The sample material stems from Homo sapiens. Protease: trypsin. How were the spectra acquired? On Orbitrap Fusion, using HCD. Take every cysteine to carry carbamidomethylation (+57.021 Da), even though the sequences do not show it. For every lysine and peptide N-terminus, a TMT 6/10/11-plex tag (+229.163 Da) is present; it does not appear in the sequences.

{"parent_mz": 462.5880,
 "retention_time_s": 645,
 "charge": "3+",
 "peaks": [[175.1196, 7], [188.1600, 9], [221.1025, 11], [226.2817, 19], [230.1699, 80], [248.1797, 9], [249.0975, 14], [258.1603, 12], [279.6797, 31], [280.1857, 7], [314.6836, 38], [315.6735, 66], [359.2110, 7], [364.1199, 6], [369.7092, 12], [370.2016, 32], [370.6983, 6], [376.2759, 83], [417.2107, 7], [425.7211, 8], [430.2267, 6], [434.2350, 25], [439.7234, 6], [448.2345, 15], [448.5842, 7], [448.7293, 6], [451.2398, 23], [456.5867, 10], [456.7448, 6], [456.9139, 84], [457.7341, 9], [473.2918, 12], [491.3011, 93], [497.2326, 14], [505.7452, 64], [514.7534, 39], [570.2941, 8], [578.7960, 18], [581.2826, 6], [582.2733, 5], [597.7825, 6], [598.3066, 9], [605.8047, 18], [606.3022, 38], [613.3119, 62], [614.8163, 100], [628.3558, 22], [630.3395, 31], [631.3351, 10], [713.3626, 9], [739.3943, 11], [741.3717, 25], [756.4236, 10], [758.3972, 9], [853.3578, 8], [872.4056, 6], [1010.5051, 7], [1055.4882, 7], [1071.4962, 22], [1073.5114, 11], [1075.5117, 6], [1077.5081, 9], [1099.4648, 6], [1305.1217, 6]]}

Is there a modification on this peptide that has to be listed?
No modification to report.

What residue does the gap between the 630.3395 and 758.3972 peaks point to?
Peak-to-peak difference 128.0577; matches glutamine (Q), residue mass 128.0586.

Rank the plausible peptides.
ERDQHDK (confidence 0.99)

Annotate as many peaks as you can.
ion	m/z
cleaved tag	230.1699
b2^2+	258.1603
y3^2+	314.6836
b3^2+	315.6735
b1	359.2110
y4-H2O^2+	369.7092
y4-NH3^2+	370.2016
b4-H2O^2+	370.6983
y1	376.2759
b5-NH3^2+	439.7234
b5^2+	448.2345
precursor-H2O^3+	456.5867
precursor-NH3^3+	456.9139
y2-H2O	473.2918
y2	491.3011
b6-NH3^2+	497.2326
b6^2+	505.7452
b3-NH3	613.3119
y3	628.3558
b3	630.3395
y4-NH3	739.3943
b4-NH3	741.3717
y4	756.4236
b4	758.3972